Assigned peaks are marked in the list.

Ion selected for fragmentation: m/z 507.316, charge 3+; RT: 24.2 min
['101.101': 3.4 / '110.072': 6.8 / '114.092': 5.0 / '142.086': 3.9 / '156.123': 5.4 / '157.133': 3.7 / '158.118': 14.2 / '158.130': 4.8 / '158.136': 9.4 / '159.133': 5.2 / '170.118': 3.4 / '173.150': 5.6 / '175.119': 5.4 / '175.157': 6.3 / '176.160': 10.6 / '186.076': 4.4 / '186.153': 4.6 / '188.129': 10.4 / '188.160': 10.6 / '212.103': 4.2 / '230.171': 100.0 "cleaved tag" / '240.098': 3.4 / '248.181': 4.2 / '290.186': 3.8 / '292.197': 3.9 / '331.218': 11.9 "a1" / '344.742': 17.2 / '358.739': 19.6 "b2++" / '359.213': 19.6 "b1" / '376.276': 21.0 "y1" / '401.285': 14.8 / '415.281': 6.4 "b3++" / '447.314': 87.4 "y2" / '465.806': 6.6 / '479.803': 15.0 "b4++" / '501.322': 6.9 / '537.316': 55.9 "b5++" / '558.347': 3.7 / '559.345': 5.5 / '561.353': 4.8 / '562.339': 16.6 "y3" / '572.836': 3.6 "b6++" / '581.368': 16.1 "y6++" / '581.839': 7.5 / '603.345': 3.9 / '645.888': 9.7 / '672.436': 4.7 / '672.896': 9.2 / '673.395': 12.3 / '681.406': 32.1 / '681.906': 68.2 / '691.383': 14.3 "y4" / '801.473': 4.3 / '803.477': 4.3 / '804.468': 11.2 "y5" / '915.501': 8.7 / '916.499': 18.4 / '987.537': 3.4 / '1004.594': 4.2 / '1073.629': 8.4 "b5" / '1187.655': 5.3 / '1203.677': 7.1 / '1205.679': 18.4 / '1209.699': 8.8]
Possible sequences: {"[TMT6plex]-EK[TMT6plex]IEDAK[TMT6plex]": "firm"}
Modified residues: a TMT 6/10/11-plex tag on the N-terminus, a TMT 6/10/11-plex tag on K2 and a TMT 6/10/11-plex tag on K7
Calculated mass: 1518.9226 Da
Bond coverage: 6 of 6
From protein: Nuclear autoantigenic sperm protein (Nasp, Q99MD9)
Position in protein: 637-643
Neutral mass: 1518.926 Da

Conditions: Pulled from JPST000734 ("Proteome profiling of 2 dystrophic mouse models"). This sample is of Mus musculus origin. Conditions of this sample: strain: C57BL/6 background; material: tibialis anterior muscle; health: mixed: healthy and Duchenne muscular dystrophy models; time: 16 weeks of age; multiplexed genotypes: wild type, mdx, mdx52 (3 mice each); fraction: IEF fraction 60. Cleaved with trypsin. Fragmentation was carried out by HCD, with Q Exactive as the instrument.